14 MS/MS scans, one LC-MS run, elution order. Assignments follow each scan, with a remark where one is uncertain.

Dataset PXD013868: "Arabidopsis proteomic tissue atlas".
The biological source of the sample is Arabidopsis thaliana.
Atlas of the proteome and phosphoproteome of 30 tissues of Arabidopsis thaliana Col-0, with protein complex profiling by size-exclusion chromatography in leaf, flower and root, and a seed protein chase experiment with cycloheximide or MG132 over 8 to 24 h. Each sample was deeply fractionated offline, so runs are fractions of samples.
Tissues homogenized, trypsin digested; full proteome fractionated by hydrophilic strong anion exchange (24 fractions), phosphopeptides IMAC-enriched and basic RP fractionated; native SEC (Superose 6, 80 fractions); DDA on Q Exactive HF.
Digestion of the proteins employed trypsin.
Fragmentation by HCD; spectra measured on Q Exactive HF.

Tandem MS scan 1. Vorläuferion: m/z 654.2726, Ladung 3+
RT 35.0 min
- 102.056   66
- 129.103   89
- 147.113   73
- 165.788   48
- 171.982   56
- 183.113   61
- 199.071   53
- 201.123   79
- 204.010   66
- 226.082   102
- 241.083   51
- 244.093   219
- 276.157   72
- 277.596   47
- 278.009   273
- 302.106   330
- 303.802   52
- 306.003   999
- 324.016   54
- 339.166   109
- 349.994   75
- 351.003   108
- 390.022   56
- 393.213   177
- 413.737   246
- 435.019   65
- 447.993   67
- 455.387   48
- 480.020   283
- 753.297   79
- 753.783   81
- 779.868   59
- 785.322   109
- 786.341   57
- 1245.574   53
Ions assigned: 147.11: y1 +K; 276.16: y2 +E; 785.32: y6; 753.30: y12^2+; 244.09: b2 +EN; 129.10: y1-H2O; 226.08: b2-H2O; 339.17: b3-H2O; 102.06: a1
Top candidate: ENLVDTQNDM(+15.99)PDC(+57.02)HEK, 90%
Molecular formula: C77H121N23O33S2
Matched intensity: 21%
Order not fixed by the main ion series: E1-N2, L3-V4, D5-M10, P11-H14

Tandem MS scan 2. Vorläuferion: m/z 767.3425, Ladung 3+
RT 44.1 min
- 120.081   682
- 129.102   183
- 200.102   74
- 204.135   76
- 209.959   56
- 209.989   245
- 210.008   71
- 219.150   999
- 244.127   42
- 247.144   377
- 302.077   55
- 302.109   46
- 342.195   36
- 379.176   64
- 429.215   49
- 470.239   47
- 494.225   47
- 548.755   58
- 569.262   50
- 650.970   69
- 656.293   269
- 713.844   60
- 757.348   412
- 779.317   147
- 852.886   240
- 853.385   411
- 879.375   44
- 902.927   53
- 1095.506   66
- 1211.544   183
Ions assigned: -
Top candidate: not identified

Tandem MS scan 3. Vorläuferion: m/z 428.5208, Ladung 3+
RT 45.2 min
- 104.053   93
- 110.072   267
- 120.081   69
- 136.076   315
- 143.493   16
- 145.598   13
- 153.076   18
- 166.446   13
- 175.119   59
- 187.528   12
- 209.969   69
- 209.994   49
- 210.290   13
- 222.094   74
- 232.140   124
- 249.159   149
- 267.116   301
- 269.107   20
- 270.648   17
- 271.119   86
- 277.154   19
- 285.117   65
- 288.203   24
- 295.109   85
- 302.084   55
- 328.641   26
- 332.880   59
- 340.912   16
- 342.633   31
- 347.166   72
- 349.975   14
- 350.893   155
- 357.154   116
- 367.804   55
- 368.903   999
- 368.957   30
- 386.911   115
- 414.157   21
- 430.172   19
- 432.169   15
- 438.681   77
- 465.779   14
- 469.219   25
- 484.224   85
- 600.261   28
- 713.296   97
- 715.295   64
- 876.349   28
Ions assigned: -
Top candidate: no reliable match

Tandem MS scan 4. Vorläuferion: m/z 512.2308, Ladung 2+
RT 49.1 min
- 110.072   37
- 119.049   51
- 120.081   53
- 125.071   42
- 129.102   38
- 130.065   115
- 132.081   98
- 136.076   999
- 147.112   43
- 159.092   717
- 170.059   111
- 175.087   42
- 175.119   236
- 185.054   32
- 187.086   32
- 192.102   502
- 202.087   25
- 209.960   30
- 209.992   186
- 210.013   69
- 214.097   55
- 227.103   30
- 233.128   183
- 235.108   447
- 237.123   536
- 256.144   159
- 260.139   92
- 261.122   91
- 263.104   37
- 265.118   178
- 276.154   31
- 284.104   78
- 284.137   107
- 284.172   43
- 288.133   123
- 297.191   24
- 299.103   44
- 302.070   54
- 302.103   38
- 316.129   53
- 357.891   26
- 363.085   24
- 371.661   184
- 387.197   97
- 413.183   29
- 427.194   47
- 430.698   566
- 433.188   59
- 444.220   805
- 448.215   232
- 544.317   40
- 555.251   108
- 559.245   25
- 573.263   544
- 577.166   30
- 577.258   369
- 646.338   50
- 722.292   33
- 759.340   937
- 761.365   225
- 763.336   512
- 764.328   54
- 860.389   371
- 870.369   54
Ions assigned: 175.12: y1 +R; 387.20: y3 +PD; 444.22: y4 +G; 573.26: y5 +E; 759.34: y6 +W; 860.39: y7 +T; 430.70: y7^2+; 265.12: b2 +YT; 427.19: y4-NH3; 214.10: y4-NH3^2+; 555.25: y5-H2O; 371.66: y6-NH3^2+; 433.19: b3-H2O; 237.12: a2; 260.14: internal TW-CO; 288.13: internal TW; 316.13: internal WE; 136.08: imm. Y; 159.09: imm. W
Top candidate: YTWEGPDR, 95%
Molecular formula: C46H62N12O15
Matched intensity: 59%
Order not fixed by the main ion series: P6-D7

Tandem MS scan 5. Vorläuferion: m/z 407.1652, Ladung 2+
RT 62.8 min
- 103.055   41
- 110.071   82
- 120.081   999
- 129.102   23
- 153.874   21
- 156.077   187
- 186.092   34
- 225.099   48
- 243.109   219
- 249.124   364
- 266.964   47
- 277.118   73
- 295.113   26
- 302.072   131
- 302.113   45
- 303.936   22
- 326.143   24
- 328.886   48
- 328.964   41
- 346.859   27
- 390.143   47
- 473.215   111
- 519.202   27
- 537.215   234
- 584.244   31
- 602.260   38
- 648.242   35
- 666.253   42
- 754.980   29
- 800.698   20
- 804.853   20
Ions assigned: -
Top candidate: unknown

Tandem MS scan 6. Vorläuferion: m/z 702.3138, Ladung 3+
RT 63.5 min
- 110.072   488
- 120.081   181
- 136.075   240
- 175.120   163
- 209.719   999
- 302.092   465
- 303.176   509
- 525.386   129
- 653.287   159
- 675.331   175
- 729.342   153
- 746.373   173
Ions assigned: 175.12: y1 +R; 303.18: y2 +Q; 675.33: y6; 746.37: y7 +A; 729.34: y14^2+; 110.07: imm. H
Top candidate: EELM(+15.99)ESGMADLHAVSADQR, 85%
Molecular formula: C84H137N25O34S2
Matched intensity: 43%
Order not fixed by the main ion series: E1-E5, S6-H12, V14-D17

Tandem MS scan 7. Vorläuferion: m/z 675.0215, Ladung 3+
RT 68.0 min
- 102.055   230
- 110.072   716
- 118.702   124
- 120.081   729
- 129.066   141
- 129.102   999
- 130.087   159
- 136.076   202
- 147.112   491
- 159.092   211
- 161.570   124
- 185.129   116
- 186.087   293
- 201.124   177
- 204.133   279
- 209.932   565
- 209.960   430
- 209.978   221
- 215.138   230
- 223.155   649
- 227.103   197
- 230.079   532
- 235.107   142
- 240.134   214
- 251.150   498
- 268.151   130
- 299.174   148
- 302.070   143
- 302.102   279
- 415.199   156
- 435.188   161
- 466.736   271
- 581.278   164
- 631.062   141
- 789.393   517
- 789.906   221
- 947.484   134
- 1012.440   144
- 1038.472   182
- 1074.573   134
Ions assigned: -
Top candidate: not identified

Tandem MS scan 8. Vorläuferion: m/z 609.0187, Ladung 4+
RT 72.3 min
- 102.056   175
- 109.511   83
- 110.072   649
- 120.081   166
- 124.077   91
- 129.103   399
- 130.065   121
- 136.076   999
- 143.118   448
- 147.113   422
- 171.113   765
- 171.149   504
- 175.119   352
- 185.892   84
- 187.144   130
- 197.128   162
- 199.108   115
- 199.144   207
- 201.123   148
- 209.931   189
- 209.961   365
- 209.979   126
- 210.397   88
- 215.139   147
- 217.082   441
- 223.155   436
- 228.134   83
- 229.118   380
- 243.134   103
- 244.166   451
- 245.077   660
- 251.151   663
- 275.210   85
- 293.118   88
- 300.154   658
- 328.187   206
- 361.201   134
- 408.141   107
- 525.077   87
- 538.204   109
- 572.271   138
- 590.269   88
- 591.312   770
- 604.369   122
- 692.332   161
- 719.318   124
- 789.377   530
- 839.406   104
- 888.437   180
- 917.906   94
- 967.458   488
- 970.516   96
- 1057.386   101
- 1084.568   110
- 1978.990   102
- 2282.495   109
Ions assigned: -
Top candidate: unidentified

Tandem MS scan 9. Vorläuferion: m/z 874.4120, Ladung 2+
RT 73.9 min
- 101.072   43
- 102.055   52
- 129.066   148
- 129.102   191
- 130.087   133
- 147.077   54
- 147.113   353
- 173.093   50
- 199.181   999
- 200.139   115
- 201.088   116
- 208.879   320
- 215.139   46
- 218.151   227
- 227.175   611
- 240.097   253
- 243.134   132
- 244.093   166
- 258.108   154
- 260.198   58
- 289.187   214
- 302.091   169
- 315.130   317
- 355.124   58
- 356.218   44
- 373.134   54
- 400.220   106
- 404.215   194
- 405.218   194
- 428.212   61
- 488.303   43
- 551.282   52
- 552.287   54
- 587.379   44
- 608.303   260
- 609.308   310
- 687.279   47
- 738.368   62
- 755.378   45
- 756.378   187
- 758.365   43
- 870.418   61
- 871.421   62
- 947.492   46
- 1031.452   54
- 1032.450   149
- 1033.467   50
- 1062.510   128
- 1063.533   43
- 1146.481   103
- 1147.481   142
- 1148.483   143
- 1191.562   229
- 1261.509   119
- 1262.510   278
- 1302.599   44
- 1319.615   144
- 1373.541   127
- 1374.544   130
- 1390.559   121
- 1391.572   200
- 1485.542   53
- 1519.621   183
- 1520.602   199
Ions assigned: -
Top candidate: unknown

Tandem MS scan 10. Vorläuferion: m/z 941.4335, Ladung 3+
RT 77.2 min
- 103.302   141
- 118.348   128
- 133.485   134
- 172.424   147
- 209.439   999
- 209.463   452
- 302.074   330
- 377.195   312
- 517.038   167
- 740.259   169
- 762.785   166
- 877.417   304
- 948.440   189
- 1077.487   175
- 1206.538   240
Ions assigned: 377.20: y3 +AMR; 877.42: y8; 1077.49: y10 +EA; 1206.54: y11 +E
Top candidate: KQGGDGNEEVSETITAEEAAEQATAMR, 60%

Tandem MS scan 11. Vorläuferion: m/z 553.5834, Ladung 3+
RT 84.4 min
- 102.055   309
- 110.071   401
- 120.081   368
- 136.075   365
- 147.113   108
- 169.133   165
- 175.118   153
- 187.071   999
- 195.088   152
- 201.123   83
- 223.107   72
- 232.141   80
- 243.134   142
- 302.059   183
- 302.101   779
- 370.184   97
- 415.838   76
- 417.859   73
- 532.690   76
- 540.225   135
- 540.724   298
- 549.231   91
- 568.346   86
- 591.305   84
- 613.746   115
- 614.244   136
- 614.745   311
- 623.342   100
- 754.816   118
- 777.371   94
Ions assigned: -
Top candidate: no reliable match

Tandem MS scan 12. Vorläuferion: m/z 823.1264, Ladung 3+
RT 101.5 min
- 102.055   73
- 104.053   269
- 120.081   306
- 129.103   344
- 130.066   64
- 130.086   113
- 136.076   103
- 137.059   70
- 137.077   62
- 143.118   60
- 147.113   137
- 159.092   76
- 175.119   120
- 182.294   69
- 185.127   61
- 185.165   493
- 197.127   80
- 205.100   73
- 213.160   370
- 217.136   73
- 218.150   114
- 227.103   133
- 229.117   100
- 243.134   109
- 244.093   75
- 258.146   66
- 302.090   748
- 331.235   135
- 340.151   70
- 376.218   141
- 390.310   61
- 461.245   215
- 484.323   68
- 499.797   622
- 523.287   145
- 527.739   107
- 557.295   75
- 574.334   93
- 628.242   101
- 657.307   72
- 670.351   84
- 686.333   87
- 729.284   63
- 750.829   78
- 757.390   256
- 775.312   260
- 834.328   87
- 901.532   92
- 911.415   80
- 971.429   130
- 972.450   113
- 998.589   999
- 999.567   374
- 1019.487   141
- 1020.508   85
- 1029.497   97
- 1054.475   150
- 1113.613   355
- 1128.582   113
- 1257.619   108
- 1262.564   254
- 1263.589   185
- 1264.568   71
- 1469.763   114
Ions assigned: 147.11: y1 +K; 218.15: y2 +A; 331.24: y3 +L; 901.53: y8; 998.59: y9 +P; 499.80: y9^2+; 1113.61: y10 +D; 213.16: b2 +IV; 1469.76: b13; 129.10: y1-H2O; 130.09: y1-NH3; 185.17: a2; 102.06: imm. E
Top candidate: IVETIKEEGIELDPELQSILAK, 90%
Molecular formula: C110H187N25O38
Matched intensity: 37%
Order not fixed by the main ion series: I1-V2, E3-L12, E15-I19

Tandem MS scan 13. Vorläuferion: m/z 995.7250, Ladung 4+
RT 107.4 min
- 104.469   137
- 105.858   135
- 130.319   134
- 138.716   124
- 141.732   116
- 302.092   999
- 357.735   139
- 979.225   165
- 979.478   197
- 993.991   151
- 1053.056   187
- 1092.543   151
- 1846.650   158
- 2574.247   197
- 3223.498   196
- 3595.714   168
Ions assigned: -
Top candidate: none found

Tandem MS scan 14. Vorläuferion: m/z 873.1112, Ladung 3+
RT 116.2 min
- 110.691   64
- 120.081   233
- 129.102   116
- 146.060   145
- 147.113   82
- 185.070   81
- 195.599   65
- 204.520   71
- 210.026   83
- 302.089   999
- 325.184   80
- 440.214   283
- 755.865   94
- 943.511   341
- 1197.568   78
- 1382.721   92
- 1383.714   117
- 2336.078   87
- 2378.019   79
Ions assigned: -
Top candidate: no reliable match